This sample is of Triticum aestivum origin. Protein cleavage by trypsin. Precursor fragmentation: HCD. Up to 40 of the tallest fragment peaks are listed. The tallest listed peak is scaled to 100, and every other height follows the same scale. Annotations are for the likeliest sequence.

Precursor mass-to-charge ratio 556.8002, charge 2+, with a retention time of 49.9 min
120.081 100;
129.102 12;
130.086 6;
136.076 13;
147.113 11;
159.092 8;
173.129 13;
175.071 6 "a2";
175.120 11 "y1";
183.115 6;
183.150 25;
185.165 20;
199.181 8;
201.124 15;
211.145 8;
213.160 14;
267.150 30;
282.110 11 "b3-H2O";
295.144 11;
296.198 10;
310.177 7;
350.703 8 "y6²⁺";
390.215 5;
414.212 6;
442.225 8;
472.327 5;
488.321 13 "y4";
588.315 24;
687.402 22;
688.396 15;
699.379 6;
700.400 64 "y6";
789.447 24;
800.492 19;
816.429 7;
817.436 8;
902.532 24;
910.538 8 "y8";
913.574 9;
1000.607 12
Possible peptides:
#1 DSPLPDSLLR	probable, 90%
Mods: none
Elemental formula: C48H81N13O17
Precursor mass error: -1.3 ppm
Intensity explained: 19%
Precursor neutral mass: 1111.586 Da